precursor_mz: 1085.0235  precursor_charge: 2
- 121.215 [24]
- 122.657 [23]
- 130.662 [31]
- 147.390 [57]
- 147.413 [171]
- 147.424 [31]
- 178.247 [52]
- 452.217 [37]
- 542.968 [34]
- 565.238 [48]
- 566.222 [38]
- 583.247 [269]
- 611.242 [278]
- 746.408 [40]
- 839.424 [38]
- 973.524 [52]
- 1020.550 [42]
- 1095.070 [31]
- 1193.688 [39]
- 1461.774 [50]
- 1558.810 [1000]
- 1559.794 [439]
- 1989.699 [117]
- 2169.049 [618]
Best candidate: GTEDAHPSSSVQVQELSIER
Conf.: toss-up
Precursor neutral mass: 2168.032 Da
Assignments:
583.247,a6
611.242,b6
746.408,y6
839.424,y15-H2O 2+
973.524,y8
1461.774,y13
1558.810,y14
2169.049,precursor

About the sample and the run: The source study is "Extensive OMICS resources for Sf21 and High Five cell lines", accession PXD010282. Species in the dataset: Spodoptera frugiperda and Trichoplusia ni. Sample details: strain: High Five; material: cells; extract: tryptic peptides, high pH reversed-phase prefractionated; method: MaxQuant Andromeda peak list, HCD FTMS. The protease used was trypsin. Charge deconvolution was applied to those fragments whose charge was readable.